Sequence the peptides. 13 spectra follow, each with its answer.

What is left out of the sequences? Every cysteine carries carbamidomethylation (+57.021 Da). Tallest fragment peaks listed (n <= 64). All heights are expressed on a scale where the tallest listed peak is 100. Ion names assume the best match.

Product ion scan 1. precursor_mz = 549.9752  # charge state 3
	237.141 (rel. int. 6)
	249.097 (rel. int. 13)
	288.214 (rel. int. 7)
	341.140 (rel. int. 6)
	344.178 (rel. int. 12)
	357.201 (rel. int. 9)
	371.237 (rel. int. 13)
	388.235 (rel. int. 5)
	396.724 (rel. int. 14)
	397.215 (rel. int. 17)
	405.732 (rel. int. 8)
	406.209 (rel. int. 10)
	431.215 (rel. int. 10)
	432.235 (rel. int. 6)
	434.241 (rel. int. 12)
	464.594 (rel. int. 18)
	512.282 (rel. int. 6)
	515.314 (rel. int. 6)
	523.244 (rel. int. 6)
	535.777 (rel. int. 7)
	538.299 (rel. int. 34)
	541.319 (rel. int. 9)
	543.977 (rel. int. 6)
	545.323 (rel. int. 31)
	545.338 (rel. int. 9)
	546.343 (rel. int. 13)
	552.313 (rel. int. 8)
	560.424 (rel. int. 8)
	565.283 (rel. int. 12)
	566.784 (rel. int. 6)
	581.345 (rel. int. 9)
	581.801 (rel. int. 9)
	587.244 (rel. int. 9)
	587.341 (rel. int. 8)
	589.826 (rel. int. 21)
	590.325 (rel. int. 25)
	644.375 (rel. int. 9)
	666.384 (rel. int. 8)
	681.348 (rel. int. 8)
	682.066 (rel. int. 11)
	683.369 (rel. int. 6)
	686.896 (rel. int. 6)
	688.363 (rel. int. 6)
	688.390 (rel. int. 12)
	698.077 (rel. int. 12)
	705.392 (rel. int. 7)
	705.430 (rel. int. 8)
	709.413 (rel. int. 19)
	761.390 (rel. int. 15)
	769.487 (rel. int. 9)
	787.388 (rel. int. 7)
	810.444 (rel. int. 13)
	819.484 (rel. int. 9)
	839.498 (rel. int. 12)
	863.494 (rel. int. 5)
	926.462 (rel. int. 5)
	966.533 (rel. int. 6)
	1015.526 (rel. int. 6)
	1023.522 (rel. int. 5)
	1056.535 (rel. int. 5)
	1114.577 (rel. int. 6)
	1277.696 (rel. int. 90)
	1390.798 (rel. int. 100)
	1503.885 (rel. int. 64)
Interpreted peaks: 432.235: y3, 545.323: y4, 810.444: y6, 405.732: y6^2, 589.826: y9^2, 1277.696: y10, 1390.798: y11, 1503.885: y12, 371.237: b4, 966.533: b9, 552.313: b10^2, 644.375: b12^2, 344.178: y2-17, 397.215: y6-17^2, 686.896: y11-18^2, 705.430: b7-18, 543.977: prec-18^3, 590.325: y9^2 13C
ID: GSILVRPDQHIAWR (confidence 0.99)
Calculated mass: 1646.9005 Da
Precursor error: +2.0 ppm
Measured neutral mass: 1646.904 Da

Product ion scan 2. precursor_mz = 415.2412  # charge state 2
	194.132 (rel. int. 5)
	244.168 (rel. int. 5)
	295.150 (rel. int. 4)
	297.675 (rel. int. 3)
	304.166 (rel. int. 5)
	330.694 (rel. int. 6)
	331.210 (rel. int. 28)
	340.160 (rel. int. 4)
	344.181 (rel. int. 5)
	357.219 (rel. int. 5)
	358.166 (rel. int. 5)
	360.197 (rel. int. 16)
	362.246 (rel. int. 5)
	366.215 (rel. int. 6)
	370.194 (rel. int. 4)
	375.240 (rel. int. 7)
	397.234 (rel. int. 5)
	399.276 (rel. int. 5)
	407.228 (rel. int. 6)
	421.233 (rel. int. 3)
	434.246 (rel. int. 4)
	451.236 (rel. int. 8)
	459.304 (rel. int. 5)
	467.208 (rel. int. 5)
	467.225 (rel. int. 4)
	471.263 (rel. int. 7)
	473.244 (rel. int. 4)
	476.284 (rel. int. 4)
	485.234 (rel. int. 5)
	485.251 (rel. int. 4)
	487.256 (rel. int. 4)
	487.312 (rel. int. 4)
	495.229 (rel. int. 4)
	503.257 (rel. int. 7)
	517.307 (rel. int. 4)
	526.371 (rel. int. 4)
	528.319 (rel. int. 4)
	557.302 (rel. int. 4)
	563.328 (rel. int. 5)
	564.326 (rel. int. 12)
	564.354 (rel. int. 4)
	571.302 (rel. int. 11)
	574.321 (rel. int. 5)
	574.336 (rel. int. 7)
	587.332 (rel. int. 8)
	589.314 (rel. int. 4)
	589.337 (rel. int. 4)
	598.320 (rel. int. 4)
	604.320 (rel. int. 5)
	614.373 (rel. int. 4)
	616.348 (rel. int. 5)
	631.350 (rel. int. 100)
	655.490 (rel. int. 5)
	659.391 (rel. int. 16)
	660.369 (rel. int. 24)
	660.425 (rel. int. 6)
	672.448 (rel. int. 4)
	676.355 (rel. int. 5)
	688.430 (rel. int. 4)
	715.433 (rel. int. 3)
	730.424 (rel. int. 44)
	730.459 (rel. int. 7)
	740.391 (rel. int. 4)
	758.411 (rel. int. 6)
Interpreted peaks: 244.168: y2, 517.307: y5, 574.321: y6, 631.350: y7, 730.424: y8, 557.302: y6-17
ID: VVGGSVSPK (confidence 0.95)
Calculated mass: 828.4705 Da
Precursor error: -3.2 ppm
Measured neutral mass: 828.468 Da

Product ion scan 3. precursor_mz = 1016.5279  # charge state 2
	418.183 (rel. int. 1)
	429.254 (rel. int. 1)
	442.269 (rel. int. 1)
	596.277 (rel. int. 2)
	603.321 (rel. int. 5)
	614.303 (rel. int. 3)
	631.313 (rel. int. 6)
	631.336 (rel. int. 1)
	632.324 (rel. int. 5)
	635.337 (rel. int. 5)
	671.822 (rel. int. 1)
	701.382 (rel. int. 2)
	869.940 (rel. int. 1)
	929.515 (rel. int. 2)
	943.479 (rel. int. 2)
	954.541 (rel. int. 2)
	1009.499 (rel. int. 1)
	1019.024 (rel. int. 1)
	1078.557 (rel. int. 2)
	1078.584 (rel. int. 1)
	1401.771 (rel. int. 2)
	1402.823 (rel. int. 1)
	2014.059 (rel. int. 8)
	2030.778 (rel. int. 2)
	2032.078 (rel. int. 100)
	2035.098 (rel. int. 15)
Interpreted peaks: 635.337: y5, 1078.557: y9, 1401.771: y12, 701.382: y12^2, 929.515: y16^2, 631.313: b6, 954.541: b9, 869.940: b16^2, 943.479: b17^2, 603.321: a6, 2032.078: prec
ID: SSKDNVPLIDVTQHGFFK (confidence 0.90)
Calculated mass: 2031.0425 Da
Precursor error: -0.6 ppm
From protein: Large ribosomal subunit protein uL15y (RPL27AB, Q9LR33)
Measured neutral mass: 2031.041 Da

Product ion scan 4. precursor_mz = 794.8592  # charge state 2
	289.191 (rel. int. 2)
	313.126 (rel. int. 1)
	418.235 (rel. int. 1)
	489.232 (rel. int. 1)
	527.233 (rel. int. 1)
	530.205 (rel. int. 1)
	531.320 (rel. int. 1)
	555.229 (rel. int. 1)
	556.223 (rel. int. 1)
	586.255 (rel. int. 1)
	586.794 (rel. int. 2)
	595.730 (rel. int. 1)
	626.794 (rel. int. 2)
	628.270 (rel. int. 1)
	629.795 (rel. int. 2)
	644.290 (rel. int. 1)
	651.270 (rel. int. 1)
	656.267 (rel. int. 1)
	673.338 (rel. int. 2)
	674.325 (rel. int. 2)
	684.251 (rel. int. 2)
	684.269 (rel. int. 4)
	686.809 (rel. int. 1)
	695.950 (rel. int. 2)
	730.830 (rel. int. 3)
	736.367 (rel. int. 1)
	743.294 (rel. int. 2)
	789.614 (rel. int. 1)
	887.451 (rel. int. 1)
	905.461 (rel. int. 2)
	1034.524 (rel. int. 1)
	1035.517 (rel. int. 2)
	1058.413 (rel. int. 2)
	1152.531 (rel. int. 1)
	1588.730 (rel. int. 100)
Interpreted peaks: 289.191: y3, 418.235: y4, 531.320: y5, 905.461: y9, 1034.524: y10, 629.795: y12^2, 730.830: y14^2, 555.229: b6, 684.251: b7, 1058.413: b11, 586.255: b12^2, 887.451: y9-18, 656.267: a7, 1588.730: prec
ID: GADSSHESTDAIEAAK (confidence 0.90)
Calculated mass: 1587.7013 Da
Precursor error: +1.6 ppm
Measured neutral mass: 1587.704 Da

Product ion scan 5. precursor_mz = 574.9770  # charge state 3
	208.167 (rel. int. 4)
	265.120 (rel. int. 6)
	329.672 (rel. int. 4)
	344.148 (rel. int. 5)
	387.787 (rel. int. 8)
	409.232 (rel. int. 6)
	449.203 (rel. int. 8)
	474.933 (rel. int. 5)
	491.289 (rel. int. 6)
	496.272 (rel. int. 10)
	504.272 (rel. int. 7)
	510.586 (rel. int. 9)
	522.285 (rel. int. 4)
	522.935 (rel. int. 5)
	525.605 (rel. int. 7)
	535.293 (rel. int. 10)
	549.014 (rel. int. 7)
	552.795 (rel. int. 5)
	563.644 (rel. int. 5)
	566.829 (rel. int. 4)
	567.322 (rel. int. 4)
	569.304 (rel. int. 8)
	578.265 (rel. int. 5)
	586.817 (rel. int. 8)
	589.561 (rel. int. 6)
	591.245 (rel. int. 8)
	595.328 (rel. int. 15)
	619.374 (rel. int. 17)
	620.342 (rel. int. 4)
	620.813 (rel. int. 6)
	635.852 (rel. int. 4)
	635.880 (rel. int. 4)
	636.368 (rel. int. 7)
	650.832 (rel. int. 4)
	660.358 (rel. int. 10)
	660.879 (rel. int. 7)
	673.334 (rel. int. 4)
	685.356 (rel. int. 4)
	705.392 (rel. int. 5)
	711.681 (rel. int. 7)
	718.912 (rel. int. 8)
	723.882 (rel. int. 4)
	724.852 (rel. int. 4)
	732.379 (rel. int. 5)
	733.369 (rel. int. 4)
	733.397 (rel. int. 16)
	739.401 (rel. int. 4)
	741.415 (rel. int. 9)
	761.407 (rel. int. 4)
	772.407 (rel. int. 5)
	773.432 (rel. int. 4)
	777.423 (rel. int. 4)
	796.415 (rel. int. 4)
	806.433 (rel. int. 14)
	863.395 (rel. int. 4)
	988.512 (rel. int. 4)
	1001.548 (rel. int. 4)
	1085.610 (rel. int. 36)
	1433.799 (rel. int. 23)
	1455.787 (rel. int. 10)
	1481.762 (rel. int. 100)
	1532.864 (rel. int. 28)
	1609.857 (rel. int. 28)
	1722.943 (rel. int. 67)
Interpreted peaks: 595.328: y11^2, 1481.762: y13, 1609.857: y14, 552.795: b10^2, 586.817: y11-17^2, 732.379: y13-18^2, 569.304: prec-17^3, 1722.943: prec
ID: IKYEGPSSKNPLAYR (confidence 0.90)
Calculated mass: 1721.9101 Da
Precursor error: -0.5 ppm
Measured neutral mass: 1721.909 Da

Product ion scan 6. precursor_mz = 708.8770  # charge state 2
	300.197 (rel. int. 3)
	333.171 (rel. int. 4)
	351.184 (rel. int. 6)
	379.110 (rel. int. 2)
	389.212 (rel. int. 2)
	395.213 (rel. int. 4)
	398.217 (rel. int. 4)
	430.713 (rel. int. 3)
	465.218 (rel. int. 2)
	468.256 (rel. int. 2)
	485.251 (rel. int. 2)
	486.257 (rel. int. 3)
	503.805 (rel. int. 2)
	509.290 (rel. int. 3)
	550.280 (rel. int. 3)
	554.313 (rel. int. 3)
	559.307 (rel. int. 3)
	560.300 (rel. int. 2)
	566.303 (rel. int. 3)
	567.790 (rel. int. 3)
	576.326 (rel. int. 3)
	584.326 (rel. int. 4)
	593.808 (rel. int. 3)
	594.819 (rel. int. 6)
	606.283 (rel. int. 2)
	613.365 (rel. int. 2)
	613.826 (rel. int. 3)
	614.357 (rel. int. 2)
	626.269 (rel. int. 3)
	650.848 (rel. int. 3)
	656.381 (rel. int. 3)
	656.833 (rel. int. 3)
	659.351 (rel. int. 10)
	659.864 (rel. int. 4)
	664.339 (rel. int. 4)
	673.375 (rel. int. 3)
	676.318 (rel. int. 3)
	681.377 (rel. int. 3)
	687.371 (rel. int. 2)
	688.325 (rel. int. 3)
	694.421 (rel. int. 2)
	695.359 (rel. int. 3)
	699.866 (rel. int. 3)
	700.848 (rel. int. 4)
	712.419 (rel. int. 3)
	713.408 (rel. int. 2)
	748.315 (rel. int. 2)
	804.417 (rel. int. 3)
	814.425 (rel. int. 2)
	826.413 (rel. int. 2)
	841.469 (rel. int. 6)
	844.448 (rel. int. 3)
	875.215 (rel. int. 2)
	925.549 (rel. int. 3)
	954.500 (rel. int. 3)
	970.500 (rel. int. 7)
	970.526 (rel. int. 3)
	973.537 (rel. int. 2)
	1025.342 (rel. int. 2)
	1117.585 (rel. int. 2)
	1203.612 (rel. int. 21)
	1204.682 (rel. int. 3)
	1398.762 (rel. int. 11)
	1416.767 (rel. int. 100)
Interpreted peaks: 398.217: y3, 712.419: y6, 841.469: y7, 970.500: y8, 1117.585: y9, 659.351: y11^2, 300.197: b3, 804.417: b7, 509.290: y4-17, 694.421: y6-18, 550.280: y9-18^2, 593.808: y10-18^2, 650.848: y11-17^2, 699.866: prec-18^2, 1416.767: prec
ID: VLSFEEVSKHNK (confidence 0.90)
Calculated mass: 1415.7409 Da
Precursor error: -1.0 ppm
From protein: Cytochrome b5 isoform E (CYTB5-E, Q42342)
Measured neutral mass: 1415.739 Da

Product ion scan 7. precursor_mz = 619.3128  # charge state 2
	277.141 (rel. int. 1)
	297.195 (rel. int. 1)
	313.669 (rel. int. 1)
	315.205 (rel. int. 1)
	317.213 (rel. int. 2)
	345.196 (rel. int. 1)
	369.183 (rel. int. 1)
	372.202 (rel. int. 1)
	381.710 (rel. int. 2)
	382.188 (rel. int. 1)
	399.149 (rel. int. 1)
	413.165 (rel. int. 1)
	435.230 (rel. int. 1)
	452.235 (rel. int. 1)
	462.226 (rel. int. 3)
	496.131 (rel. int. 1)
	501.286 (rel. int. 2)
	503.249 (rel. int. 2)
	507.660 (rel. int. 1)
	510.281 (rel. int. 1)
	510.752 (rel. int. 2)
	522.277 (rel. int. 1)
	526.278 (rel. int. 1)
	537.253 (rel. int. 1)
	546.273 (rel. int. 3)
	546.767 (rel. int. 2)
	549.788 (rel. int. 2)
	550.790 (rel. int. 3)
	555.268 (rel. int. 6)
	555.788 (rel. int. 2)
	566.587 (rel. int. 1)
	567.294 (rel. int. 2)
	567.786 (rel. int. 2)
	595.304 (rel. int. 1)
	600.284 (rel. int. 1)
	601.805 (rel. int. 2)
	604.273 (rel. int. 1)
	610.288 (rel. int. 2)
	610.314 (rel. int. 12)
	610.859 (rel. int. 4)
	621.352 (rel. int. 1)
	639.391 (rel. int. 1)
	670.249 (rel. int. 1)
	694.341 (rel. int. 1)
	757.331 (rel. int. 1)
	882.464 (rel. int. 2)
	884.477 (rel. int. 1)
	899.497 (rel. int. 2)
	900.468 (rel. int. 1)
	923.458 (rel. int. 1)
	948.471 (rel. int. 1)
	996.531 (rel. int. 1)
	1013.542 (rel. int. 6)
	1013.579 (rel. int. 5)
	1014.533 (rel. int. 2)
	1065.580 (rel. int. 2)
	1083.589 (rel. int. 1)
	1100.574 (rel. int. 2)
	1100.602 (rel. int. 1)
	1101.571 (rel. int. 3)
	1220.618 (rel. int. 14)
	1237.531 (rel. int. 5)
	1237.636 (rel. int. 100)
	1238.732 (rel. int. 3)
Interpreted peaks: 315.205: y3, 501.286: y4, 899.497: y8, 1013.542: y9, 1100.574: y10, 550.790: y10^2, 369.183: b7^2, 462.226: b8^2, 510.752: b9^2, 297.195: y3-18, 882.464: y8-17, 610.314: prec-18^2, 1237.636: prec
ID: HSNGQGRWPAK (confidence 0.90)
Calculated mass: 1236.6112 Da
Precursor error: -0.1 ppm
Measured neutral mass: 1236.611 Da

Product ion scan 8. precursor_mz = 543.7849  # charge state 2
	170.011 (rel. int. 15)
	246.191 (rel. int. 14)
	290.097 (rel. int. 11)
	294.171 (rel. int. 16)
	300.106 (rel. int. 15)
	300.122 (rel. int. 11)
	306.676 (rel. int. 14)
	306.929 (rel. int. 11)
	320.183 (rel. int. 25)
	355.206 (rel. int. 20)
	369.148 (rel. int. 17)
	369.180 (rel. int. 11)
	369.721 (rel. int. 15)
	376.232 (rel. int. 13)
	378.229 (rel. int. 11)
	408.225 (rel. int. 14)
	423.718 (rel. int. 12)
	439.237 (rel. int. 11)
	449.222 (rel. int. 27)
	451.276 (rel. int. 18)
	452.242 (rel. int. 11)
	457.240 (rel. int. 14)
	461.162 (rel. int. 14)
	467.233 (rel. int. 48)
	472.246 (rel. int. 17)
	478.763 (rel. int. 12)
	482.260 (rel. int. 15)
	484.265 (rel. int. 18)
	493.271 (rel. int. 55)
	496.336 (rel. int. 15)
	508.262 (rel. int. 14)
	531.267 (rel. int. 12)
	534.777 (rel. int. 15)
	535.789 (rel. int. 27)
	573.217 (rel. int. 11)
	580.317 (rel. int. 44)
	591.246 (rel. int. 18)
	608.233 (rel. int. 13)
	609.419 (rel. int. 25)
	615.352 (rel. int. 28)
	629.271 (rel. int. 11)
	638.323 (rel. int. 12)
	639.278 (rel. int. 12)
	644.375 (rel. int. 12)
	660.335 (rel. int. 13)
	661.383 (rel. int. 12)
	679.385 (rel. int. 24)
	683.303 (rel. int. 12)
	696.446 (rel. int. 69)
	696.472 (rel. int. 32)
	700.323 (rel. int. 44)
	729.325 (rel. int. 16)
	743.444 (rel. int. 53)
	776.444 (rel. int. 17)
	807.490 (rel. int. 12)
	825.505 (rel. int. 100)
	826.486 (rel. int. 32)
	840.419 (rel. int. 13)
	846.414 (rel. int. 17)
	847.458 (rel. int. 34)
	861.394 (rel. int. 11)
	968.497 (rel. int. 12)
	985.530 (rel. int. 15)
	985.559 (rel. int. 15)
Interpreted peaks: 609.419: y5, 696.446: y6, 985.530: y8, 591.246: b5, 968.497: y8-17, 534.777: prec-18^2
ID: TCESIHIVK (confidence 0.90)
Calculated mass: 1085.5539 Da
Precursor error: +1.2 ppm
Measured neutral mass: 1085.555 Da

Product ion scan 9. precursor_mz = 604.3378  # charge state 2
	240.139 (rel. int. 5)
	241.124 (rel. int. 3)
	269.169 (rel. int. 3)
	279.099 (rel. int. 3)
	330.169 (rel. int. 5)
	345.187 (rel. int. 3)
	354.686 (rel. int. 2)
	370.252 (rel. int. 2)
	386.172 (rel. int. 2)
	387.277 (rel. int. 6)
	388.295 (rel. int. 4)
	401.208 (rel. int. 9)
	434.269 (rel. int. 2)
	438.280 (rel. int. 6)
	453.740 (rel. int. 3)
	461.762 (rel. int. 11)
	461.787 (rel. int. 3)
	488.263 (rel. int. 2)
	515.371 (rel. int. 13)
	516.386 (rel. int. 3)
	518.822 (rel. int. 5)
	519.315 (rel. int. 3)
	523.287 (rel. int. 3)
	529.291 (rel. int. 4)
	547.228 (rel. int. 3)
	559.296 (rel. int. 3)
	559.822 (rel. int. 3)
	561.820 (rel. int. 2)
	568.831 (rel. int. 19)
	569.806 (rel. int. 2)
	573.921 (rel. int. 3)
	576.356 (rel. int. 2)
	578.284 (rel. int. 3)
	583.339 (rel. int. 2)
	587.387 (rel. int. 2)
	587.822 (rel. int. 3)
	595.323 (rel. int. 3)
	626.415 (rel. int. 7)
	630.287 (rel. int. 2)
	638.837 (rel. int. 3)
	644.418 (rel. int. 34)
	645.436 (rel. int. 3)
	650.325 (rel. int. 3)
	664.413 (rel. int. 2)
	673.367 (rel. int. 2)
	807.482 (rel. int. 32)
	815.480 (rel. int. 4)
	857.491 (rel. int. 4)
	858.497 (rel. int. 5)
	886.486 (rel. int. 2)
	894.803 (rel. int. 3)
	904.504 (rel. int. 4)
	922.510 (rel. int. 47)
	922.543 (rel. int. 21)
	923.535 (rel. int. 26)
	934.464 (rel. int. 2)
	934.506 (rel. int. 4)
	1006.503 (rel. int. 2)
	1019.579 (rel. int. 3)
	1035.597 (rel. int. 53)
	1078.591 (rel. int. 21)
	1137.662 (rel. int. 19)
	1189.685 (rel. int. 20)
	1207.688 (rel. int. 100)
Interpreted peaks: 387.277: y3, 515.371: y4, 644.418: y5, 807.482: y6, 922.510: y7, 461.762: y7^2, 1035.597: y8, 568.831: y9^2, 401.208: b4, 934.506: b8, 370.252: y3-17, 904.504: y7-18, 559.822: y9-18^2, 1207.688: prec, 330.169: internal TID
ID: ATIDYEKIVR (confidence 0.99)
Calculated mass: 1206.6608 Da
Precursor error: +0.2 ppm
Measured neutral mass: 1206.661 Da

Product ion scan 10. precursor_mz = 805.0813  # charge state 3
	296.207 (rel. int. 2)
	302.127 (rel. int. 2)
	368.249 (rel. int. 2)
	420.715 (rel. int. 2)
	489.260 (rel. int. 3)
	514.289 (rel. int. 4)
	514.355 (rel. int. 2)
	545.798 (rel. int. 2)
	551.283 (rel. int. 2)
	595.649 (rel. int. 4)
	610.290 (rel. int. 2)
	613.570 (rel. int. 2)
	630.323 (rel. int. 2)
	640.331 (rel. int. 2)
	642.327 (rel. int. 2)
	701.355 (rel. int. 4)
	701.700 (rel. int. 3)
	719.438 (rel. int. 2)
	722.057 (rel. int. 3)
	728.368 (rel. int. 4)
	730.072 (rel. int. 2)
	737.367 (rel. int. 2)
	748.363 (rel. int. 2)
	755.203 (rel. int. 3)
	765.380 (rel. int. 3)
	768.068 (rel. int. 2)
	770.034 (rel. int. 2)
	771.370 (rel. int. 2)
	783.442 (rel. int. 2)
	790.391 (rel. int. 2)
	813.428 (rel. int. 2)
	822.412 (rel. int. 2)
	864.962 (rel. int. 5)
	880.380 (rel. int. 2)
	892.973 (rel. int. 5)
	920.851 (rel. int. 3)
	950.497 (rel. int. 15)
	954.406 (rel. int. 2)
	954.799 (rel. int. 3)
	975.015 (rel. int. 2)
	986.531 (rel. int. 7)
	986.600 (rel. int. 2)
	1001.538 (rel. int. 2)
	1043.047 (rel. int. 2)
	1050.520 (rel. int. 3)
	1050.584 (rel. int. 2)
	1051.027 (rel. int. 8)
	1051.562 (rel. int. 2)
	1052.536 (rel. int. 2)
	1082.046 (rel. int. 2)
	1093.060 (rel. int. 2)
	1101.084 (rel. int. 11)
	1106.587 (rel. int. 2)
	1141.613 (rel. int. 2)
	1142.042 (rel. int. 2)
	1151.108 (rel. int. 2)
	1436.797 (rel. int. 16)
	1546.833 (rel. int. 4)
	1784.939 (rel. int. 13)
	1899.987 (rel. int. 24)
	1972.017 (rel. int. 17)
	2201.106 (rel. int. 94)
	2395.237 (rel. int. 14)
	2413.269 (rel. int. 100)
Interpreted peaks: 1436.797: y12, 1784.939: y15, 892.973: y15^2, 1899.987: y16, 950.497: y16^2, 1050.520: y18^2, 2201.106: y19, 514.289: b5, 790.391: y6-18, 1546.833: y13-18
ID: LVTEADGYQPHLIAPEQGYRR (confidence 0.90)
Calculated mass: 2412.2186 Da
Precursor error: +1.4 ppm
Measured neutral mass: 2412.222 Da

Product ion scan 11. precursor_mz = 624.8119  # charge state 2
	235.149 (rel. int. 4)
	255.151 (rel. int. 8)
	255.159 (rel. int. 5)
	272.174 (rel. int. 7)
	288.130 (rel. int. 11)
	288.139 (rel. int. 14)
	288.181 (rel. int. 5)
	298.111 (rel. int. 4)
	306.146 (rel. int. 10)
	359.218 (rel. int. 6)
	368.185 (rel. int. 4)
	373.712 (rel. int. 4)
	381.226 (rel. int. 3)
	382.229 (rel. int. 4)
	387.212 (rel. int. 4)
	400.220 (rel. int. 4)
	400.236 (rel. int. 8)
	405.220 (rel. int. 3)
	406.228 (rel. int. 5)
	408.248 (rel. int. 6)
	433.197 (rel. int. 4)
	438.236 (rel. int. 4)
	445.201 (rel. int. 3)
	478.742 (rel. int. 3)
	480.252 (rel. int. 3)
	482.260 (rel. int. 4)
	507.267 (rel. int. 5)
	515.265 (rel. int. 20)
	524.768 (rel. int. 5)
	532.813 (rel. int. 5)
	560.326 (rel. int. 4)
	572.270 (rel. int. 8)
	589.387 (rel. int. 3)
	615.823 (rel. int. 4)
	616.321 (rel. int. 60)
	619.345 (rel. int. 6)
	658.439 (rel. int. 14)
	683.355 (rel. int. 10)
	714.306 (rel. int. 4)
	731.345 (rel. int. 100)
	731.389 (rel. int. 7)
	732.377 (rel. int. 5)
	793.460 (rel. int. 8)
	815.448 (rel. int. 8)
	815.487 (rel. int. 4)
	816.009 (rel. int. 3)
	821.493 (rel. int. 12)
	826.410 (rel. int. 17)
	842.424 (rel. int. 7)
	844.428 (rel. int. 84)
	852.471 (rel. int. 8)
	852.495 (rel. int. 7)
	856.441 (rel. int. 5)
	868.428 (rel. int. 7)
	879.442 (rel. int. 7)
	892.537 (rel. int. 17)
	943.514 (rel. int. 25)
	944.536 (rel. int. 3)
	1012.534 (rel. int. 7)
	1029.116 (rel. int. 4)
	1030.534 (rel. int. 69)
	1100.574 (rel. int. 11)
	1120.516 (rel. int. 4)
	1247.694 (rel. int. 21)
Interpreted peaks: 272.174: y2, 400.236: y3, 515.265: y4, 616.321: y5, 731.345: y6, 844.428: y7, 1030.534: y9, 306.146: b3, 405.220: b4, 255.151: y2-17, 382.229: y3-18, 826.410: y7-18, 288.139: b3-18, 387.212: b4-18, 615.823: prec-18^2, 445.201: internal LDTD
ID: FASVLDTDQPR (confidence 0.99)
Calculated mass: 1247.6146 Da
Precursor error: -4.3 ppm
Measured neutral mass: 1247.609 Da

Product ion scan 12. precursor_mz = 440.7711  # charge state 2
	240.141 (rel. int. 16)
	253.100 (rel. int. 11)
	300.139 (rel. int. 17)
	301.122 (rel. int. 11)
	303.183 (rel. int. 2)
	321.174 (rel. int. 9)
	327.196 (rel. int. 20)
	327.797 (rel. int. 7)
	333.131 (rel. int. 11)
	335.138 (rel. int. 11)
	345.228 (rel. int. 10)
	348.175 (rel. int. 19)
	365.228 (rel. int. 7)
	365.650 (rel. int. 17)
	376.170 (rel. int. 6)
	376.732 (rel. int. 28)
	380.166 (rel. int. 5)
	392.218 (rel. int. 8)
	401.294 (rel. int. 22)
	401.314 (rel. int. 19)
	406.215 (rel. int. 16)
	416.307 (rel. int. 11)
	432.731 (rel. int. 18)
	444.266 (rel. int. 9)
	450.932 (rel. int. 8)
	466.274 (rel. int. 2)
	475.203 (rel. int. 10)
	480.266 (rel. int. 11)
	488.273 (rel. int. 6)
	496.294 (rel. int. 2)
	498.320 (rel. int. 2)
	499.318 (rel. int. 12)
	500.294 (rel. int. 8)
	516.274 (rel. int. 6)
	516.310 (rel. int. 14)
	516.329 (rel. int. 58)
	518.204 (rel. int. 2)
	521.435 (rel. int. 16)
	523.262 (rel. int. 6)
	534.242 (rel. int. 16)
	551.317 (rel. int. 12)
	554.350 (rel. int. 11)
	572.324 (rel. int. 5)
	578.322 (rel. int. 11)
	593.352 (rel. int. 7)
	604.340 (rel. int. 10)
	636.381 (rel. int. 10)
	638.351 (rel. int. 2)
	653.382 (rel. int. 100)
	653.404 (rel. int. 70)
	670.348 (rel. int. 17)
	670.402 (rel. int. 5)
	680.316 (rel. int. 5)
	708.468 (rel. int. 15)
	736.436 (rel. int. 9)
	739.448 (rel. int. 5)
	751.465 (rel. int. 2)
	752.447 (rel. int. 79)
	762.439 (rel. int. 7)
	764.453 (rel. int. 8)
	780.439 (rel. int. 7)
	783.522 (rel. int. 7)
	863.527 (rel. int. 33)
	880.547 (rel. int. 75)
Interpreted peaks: 401.294: y3, 516.310: y4, 653.382: y5, 327.196: y5^2, 752.447: y6, 376.732: y6^2, 365.228: b3, 480.266: b4, 593.352: b5, 498.320: y4-18, 880.547: prec
ID: KVHDLLR (confidence 0.95)
Calculated mass: 879.5290 Da
Precursor error: -1.6 ppm
Measured neutral mass: 879.528 Da

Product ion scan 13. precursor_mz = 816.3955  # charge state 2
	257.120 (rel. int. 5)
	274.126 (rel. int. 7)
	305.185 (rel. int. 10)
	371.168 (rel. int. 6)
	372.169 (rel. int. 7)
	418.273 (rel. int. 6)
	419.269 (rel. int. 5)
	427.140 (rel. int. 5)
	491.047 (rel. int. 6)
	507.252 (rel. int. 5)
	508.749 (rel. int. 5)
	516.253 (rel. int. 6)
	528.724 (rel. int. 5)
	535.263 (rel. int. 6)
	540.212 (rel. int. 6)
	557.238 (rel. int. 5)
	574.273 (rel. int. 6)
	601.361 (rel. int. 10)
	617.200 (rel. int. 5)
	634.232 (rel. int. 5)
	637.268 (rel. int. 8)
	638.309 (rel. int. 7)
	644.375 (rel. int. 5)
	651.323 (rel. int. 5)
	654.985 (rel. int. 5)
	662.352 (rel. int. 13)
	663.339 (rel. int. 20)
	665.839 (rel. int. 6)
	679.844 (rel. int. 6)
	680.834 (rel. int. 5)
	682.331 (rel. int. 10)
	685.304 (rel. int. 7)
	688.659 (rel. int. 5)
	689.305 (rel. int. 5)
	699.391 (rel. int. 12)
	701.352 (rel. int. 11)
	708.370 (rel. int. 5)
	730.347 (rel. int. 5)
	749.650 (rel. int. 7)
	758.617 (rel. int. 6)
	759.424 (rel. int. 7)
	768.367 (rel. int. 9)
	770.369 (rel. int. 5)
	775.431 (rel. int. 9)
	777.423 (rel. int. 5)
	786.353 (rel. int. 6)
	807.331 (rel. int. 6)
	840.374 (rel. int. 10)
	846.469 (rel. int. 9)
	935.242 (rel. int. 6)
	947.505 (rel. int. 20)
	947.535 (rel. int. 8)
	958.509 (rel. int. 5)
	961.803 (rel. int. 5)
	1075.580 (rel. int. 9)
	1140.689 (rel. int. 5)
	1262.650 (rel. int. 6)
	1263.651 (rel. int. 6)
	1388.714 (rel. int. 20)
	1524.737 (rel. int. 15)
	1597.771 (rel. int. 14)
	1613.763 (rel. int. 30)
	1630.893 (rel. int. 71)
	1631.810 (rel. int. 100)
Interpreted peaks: 305.185: y3, 418.273: y4, 662.352: y6, 775.431: y7, 846.469: y8, 947.505: y9, 1075.580: y10, 371.168: b3, 557.238: b5, 685.304: b6, 786.353: b7, 540.212: b5-17, 840.374: b8-17, 1631.810: prec
ID: NQQDAQTAIDEITGK (confidence 0.90)
Calculated mass: 1630.7798 Da
Precursor error: -2.1 ppm
Measured neutral mass: 1630.776 Da

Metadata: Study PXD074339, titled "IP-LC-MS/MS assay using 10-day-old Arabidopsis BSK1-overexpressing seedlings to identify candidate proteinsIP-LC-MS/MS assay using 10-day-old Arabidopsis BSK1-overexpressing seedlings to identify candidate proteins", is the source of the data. Source species: Arabidopsis thaliana. Sample details: material: seedlings; time: 10 days; extract: anti-GFP immunoprecipitation. Protein digestion was performed with trypsin. Acquisition: CID on timsTOF Pro.